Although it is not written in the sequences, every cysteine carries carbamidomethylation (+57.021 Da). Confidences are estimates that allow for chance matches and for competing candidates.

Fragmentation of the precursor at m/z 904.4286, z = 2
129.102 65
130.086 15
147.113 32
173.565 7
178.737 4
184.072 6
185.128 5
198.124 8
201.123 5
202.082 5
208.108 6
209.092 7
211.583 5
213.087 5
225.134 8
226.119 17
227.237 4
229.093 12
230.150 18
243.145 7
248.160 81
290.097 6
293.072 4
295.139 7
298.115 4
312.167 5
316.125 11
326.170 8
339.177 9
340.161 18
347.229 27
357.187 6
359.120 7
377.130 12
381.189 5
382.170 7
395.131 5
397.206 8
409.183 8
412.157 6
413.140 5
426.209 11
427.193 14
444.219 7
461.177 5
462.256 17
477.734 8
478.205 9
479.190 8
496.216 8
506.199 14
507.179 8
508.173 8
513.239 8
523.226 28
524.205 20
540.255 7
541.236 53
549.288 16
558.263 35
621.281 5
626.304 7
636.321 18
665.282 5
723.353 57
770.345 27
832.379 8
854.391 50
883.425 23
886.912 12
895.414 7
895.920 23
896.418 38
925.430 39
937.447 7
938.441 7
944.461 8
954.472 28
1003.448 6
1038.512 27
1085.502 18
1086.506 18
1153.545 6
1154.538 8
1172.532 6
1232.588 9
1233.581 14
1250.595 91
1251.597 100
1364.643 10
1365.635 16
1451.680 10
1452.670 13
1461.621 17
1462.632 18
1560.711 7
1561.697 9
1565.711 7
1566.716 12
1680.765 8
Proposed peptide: KNNSNPDLAMSSSDVTK
Confidence: very strong
Theoretical neutral mass: 1806.8418 Da; Explained intensity: 81%; Cleavages seen: 15 of 16; Observed mass: 1806.843 Da; Order taken from the database: K1-N2
Fragment ions: y1-H2O 129.102, y1-NH3 130.086, y1 147.113, int. NS-H2O 184.072, int. LA 185.128, int. VT 201.123, int. NS 202.082, int. PD 213.087, b2-H2O 225.134, b2-NH3 226.119, int. NN 229.093, y2-H2O 230.150, b2 243.145, y2 248.160, int. SSD 290.097, int. NNS-H2O 298.115, int. NNS 316.125, int. PDL 326.170, b3-H2O 339.177, b3-NH3 340.161, y3 347.229, b3 357.187, int. SSSD 377.130, int. PDLA 397.206, b4-H2O 426.209, b4-NH3 427.193, b4 444.219, y4 462.256, b9^2 477.734, b5-H2O 540.255, b5-NH3 541.236, y5 549.288, b5 558.263, b12-H2O^2 621.281, y6 636.321, b13-NH3^2 665.282, y7 723.353, b7 770.345, y8 854.391, b8 883.425, precursor-H2O^2 895.414, precursor-NH3^2 895.920, precursor-NH3^2+i 896.418, y9 925.430, b9-NH3 937.447, b9 954.472, y10 1038.512, b10 1085.502, b10+i 1086.506, y11 1153.545, b11-H2O 1154.538, b11 1172.532, y12-H2O 1232.588, y12-NH3 1233.581, y12 1250.595, y12+i 1251.597, y13 1364.643, y13+i 1365.635, y14 1451.680, b14 1461.621, b14+i 1462.632, b15 1560.711, y15 1565.711, y15+i 1566.716

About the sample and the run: Proteins were subjected to digestion with trypsin. MS used: Orbitrap Fusion.